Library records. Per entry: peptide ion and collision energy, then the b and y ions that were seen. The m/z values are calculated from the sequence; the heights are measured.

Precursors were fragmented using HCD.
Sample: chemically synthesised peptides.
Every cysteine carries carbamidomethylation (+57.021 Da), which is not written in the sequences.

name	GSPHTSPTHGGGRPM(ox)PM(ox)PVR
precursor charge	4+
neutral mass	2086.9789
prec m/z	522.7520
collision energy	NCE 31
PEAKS
- 145.061 | 147 (b2);
- 175.119 | 186 (y1);
- 379.172 | 109 (b4);
- 441.885 | 580 (y12+++);
- 442.881 | 108 (b14+++);
- 451.709 | 77 (b9++);
- 480.220 | 93 (b5);
- 507.919 | 182 (y14+++);
- 536.929 | 178 (y15+++);
- 565.284 | 151 (y10++);
- 567.252 | 80 (b6);
- 570.612 | 432 (y16+++);
- 593.795 | 1000 (y11++);
- 615.292 | 149 (b13++);
- 616.298 | 725 (y17+++);
- 648.649 | 269 (y18+++);
- 662.324 | 168 (y12++);
- 765.353 | 173 (b8);
- 804.890 | 79 (y15++);
- 855.414 | 115 (y16++)

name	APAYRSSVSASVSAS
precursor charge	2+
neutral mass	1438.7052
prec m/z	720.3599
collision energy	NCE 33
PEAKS
- 106.050 | 72 (y1);
- 169.097 | 402 (b2);
- 177.087 | 212 (y2);
- 240.134 | 420 (b3);
- 264.119 | 201 (y3);
- 403.198 | 101 (b4);
- 460.235 | 634 (b9++);
- 495.754 | 249 (b10++);
- 521.257 | 102 (y6);
- 539.270 | 347 (b11++);
- 559.299 | 125 (b5);
- 636.315 | 202 (y13++);
- 667.839 | 96 (b14++);
- 733.363 | 203 (b7);
- 832.431 | 445 (b8);
- 919.463 | 481 (b9);
- 990.500 | 740 (b10);
- 1077.532 | 1000 (b11);
- 1176.601 | 367 (b12);
- 1263.633 | 141 (b13);
- 1271.623 | 114 (y13)

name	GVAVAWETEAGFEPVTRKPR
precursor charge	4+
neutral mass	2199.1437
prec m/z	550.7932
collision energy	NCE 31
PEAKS
- 157.097 | 353 (b2);
- 175.119 | 81 (y1);
- 228.134 | 316 (b3);
- 327.203 | 68 (b4);
- 398.240 | 52 (b5);
- 427.272 | 364 (y7++);
- 491.793 | 107 (y8++);
- 565.327 | 268 (y9++);
- 593.838 | 998 (y10++);
- 629.357 | 1000 (y11++);
- 658.346 | 51 (y17+++);
- 693.878 | 373 (y12++);
- 744.402 | 566 (y13++);
- 808.923 | 364 (y14++);
- 814.409 | 61 (b8);
- 901.963 | 147 (y15++);
- 937.481 | 184 (y16++)

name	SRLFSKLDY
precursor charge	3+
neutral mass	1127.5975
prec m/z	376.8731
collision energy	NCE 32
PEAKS
- 182.081 | 381 (y1);
- 244.140 | 1000 (b2);
- 297.108 | 115 (y2);
- 357.224 | 655 (b3);
- 474.269 | 176 (b8++);
- 504.293 | 247 (b4);
- 591.325 | 205 (b5);
- 625.319 | 171 (y5);
- 719.420 | 191 (b6)

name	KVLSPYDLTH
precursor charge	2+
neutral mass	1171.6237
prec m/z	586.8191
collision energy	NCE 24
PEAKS
- 156.077 | 742 (y1);
- 228.171 | 308 (b2);
- 257.124 | 247 (y2);
- 341.255 | 239 (b3);
- 370.208 | 197 (y3);
- 373.179 | 30 (y6++);
- 416.695 | 17 (y7++);
- 428.287 | 241 (b4);
- 485.235 | 54 (y4);
- 522.772 | 24 (y9++);
- 525.340 | 16 (b5);
- 648.299 | 47 (y5);
- 688.403 | 28 (b6);
- 745.352 | 684 (y6);
- 803.430 | 164 (b7);
- 832.384 | 559 (y7);
- 916.514 | 129 (b8);
- 945.468 | 1000 (y8);
- 1017.562 | 390 (b9);
- 1044.536 | 421 (y9)

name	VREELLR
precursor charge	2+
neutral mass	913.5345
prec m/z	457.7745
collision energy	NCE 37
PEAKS
- 175.119 | 1000 (y1);
- 256.177 | 98 (b2);
- 257.635 | 29 (b4++);
- 288.203 | 115 (y2);
- 314.177 | 5 (b5++);
- 385.219 | 160 (b3);
- 401.287 | 216 (y3);
- 408.240 | 107 (y6++);
- 514.262 | 724 (b4);
- 530.330 | 203 (y4);
- 627.346 | 628 (b5);
- 659.372 | 607 (y5);
- 740.430 | 179 (b6)